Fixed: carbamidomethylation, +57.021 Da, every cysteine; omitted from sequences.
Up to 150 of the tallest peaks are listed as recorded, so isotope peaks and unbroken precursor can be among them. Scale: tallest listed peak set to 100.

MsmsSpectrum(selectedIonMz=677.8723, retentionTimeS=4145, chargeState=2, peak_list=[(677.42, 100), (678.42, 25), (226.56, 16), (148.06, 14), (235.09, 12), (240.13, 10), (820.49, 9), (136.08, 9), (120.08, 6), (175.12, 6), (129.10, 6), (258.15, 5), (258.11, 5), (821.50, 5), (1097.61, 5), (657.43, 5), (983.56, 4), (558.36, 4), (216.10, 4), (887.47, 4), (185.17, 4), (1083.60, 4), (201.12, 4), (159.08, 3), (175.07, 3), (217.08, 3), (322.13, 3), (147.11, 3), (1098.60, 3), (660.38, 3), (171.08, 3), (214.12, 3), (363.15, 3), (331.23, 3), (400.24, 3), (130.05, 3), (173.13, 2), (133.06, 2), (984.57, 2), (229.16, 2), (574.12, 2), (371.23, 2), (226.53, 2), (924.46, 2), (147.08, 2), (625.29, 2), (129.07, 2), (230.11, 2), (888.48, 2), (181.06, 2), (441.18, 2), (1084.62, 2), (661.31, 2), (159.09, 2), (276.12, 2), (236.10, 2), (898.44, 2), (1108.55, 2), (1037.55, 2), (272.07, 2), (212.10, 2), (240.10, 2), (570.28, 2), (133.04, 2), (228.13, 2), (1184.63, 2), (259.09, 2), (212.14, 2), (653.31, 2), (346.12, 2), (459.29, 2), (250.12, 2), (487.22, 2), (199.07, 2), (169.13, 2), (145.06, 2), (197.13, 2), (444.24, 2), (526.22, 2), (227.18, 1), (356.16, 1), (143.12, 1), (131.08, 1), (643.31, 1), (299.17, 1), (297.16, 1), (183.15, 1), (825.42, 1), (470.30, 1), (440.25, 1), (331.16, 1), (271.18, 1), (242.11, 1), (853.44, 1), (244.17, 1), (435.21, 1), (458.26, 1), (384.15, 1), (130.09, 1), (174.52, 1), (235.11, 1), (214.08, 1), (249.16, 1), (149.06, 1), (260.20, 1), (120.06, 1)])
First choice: GTVNYYVVQALK 0.99
PTMs: none; Formula: C63H99N15O18; Explained intensity: 19%; Bond coverage: 10 of 11; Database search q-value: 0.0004; Source protein: endopeptidase La (CBS1_07425, A0ABX5QT59); Residues: 760-771; Precursor neutral mass: 1353.730 Da; Residues the ladder does not order: G1-T2
Fragment ions: 240.13 (b3-H2O), 820.49 (y7), 136.08 (immonium Y), 129.10 (y1-H2O), 258.15 (b3), 821.50 (y7 13C), 1097.61 (y9), 657.43 (y6), 983.56 (y8), 558.36 (y5), 159.08 (b2), 147.11 (y1), 331.23 (y3), 984.57 (y8 13C), 441.18 (int NYY), 459.29 (y4), 131.08 (a2), 299.17 (int VQA), 130.09 (y1-NH3), 260.20 (y2)

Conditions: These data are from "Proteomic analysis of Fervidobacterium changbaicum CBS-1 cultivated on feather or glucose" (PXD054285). Biological source: Fervidobacterium changbaicum. The sample: strain: CBS-1; genome: CP026721. The protease used was trypsin. Tandem mass spectra were obtained on Orbitrap Exploris 480.